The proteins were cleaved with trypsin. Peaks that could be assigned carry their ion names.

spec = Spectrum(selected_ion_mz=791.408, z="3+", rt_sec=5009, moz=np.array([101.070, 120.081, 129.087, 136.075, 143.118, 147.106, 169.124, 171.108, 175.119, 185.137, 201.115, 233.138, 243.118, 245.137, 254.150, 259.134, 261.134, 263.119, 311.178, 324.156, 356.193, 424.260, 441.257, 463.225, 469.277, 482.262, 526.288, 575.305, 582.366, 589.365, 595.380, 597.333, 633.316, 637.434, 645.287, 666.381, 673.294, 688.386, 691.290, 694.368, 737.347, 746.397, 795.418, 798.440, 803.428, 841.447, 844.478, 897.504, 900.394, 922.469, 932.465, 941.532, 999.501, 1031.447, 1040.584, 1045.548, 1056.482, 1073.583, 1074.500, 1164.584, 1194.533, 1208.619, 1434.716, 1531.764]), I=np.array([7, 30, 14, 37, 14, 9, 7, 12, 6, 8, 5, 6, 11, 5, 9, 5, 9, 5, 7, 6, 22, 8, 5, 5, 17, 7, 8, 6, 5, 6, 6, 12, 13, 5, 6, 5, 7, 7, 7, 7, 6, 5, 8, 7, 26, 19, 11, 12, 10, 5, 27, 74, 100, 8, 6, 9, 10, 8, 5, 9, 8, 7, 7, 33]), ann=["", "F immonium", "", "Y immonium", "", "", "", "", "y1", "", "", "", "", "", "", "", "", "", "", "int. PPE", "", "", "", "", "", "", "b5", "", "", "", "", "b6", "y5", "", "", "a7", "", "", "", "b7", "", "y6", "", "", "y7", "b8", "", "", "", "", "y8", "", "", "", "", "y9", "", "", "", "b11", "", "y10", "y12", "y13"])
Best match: SPVLEAPFPPEYLEGLTDELR
Confidence in the match: secure, 99%
Runners-up: nothing close
PTMs: none; Chemical formula: C109H166N24O35; Explained intensity: 33%; Observed mass: 2371.202 Da; Residues whose order the peaks leave open: S1-E5, P10-E11, T17-L20